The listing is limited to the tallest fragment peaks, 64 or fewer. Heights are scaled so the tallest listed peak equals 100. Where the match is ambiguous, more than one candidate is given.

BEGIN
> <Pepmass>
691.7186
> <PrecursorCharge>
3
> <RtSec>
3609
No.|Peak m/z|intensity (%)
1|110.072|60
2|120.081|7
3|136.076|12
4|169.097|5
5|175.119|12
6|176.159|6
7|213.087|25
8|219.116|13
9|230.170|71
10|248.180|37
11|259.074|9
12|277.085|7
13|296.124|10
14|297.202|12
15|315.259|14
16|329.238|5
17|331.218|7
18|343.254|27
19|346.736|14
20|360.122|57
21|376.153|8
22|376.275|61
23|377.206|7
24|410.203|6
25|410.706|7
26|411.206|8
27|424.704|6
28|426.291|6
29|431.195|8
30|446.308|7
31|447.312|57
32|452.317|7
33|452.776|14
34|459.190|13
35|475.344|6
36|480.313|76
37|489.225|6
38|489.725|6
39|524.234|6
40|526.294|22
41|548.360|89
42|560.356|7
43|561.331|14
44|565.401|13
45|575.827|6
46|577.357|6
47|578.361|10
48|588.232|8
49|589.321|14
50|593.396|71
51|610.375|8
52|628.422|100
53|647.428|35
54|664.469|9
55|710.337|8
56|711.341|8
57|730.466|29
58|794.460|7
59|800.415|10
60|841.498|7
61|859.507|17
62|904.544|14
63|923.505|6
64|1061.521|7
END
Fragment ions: 376.275 = y1 | 447.312 = y2 | 548.360 = y3 | 647.428 = y4 | 794.460 = y5 | 923.505 = y6 | 343.254 = b1 | 480.313 = b2 | 593.396 = b3 | 297.202 = b3++ | 346.736 = b4++ | 904.544 = b6 | 452.776 = b6++ | 526.294 = b7++ | 575.827 = b8++ | 730.466 = y5-CH4SO | 859.507 = y6-CH4SO | 315.259 = a1 | 452.317 = a2 | 565.401 = a3 | 213.087 = internal PD | 259.074 = internal EM[Oxidation]-H2O | 277.085 = internal EM[Oxidation] | 360.122 = internal PDM[Oxidation] | 376.153 = internal M[Oxidation]VE | 459.190 = internal VPDM[Oxidation] | 588.232 = internal PDM[Oxidation]VE | 110.072 = imm(H) | 230.170 = whole tag
Candidates, best first:
1. [TMT6plex]-IHIVPDM[Oxidation]VEM[Oxidation]VTAK[TMT6plex], probability 0.99
PTMs: a TMT 6/10/11-plex tag on the N-terminus, oxidation on M7, oxidation on M10 and a TMT 6/10/11-plex tag on K14 | Chemical formula: C86[13C]8H159N19[15N]2O26S2 | Precursor error: -3.7 ppm | Matched intensity: 68% | Bonds covered: 12 of 13 | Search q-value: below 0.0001 | Source protein: Nebulin (NEB, F6U1P4) | Position in protein: 6000-6013 | Protein's organism: Equus caballus

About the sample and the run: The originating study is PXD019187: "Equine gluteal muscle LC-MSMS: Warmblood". The material is from Equus caballus. The sample: strain: Warmblood; material: gluteus medius muscle; mixed groups: myofibrillar myopathy and control horses in one TMT10 set; extract: RIPA buffer protein extract, tryptic peptides. Protein digestion was performed with trypsin. The peptides were measured on Q Exactive HF.